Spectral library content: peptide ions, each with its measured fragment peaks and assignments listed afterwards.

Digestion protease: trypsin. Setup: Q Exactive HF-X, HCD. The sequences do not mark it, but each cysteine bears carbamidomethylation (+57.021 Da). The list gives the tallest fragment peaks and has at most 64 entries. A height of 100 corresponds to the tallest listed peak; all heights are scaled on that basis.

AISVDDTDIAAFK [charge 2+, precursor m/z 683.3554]
```text
(110.073,4);
(120.083,8) = immonium F;
(129.104,8) = y1-H2O;
(130.088,4) = y1-NH3;
(143.120,3);
(147.115,13) = y1;
(157.136,100) = a2;
(159.115,36) = internal SV-CO;
(171.115,13);
(185.131,46) = b2;
(187.110,15) = internal SV;
(199.111,5);
(200.105,6);
(201.126,47) = internal IS;
(217.085,3) = internal DT;
(227.106,5);
(229.122,41) = internal DI;
(242.153,20);
(248.164,8);
(254.153,20) = b3-H2O;
(271.180,3);
(272.164,17) = b3;
(284.129,3) = internal SVD-H2O;
(294.186,10) = y2;
(300.937,4);
(302.139,5) = internal SVD;
(325.229,5);
(327.244,5);
(342.207,3);
(353.222,6) = b4-H2O;
(365.223,10) = y3;
(395.235,9);
(403.203,3);
(436.261,15) = y4;
(447.141,3) = internal DDTD;
(494.303,4);
(518.766,4);
(549.347,9) = y5;
(568.949,10);
(569.282,10);
(631.263,3);
(641.311,4);
(664.383,4);
(669.307,9);
(702.308,4);
(739.869,8);
(764.402,4);
(765.419,12) = y7;
(804.390,5);
(823.471,4);
(844.411,3);
(850.483,8);
(852.419,7);
(852.918,18);
(880.454,13) = y8;
(894.508,5);
(965.539,4);
(995.482,45) = y9;
(1010.504,10);
(1035.525,11);
(1036.530,16);
(1066.607,5);
(1094.551,12) = y10;
(1181.584,42) = y11
```
Estimated probability: 0.99

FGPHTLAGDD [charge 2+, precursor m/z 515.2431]
```text
(101.073,8) = internal AG-CO;
(110.073,6) = immonium H;
(116.036,12) = y1-H2O;
(120.083,100) = immonium F;
(127.052,12);
(127.088,5);
(129.068,7) = internal AG;
(129.104,7);
(134.047,81) = y1;
(136.078,6);
(143.120,8);
(145.063,11) = internal GD-CO;
(147.115,7);
(173.058,33) = internal GD;
(175.121,10);
(177.105,8) = a2;
(187.147,7);
(189.053,6);
(191.121,25);
(205.100,8) = b2;
(207.127,6) = internal PH-CO;
(213.054,6);
(214.038,7);
(219.116,5);
(231.065,14) = y2-H2O;
(235.122,12) = internal PH;
(244.096,17) = internal AGD;
(244.169,14);
(249.075,43) = y2;
(270.076,6);
(288.087,7) = y3-H2O;
(306.098,9) = y3;
(313.181,15);
(348.700,10);
(359.125,5) = y4-H2O;
(377.137,6) = y4;
(411.221,8) = a4;
(439.215,10) = b4;
(448.723,8) = b9++;
(451.255,5);
(479.770,8);
(522.253,11) = b5-H2O;
(540.264,13) = b5;
(543.320,11);
(559.307,7);
(566.283,6);
(577.319,12) = internal PHTLAG;
(625.355,8) = a6;
(635.339,21) = b6-H2O;
(653.349,14) = b6;
(692.344,6);
(696.408,7);
(706.378,13) = b7-H2O;
(724.387,18) = b7;
(733.420,5);
(749.367,6);
(763.400,9) = b8-H2O;
(781.411,15) = b8;
(793.347,5);
(809.372,10);
(810.375,21);
(828.431,9);
(878.426,6) = b9-H2O;
(896.439,13) = b9
```
Estimated probability: 0.99

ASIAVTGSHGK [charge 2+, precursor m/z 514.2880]
```text
(104.055,3);
(110.073,6) = immonium H;
(120.083,4);
(129.104,18) = y1-H2O;
(130.088,6) = y1-NH3;
(131.083,3) = a2;
(136.078,100);
(147.115,11) = y1;
(157.136,5);
(159.079,6) = b2;
(173.131,10);
(175.122,4);
(185.131,6);
(185.168,15);
(193.100,11);
(201.126,6);
(204.138,5) = y2;
(213.163,7);
(215.142,6);
(221.096,3);
(226.123,3);
(227.106,5);
(243.137,4);
(249.163,65);
(251.154,3);
(254.154,22) = b3-H2O;
(261.160,3);
(262.146,3);
(272.164,14) = b3;
(277.159,20);
(300.943,6);
(302.655,4);
(306.149,3);
(318.182,14);
(341.199,5) = y3;
(343.202,13) = b4;
(348.197,4);
(352.185,5);
(378.204,3);
(379.213,3);
(408.728,6);
(435.254,5) = y9++;
(447.227,7);
(465.270,3);
(485.252,10) = y5;
(487.260,3);
(541.319,8);
(586.303,29) = y6;
(604.297,4);
(610.293,13);
(616.304,4);
(640.388,8);
(661.324,8);
(681.329,14);
(685.373,27) = y7;
(703.363,6);
(729.388,5);
(732.392,4);
(752.368,56);
(756.411,34) = y8;
(816.444,10);
(824.392,3);
(865.451,9);
(869.496,4) = y9
```
Estimated probability: 0.99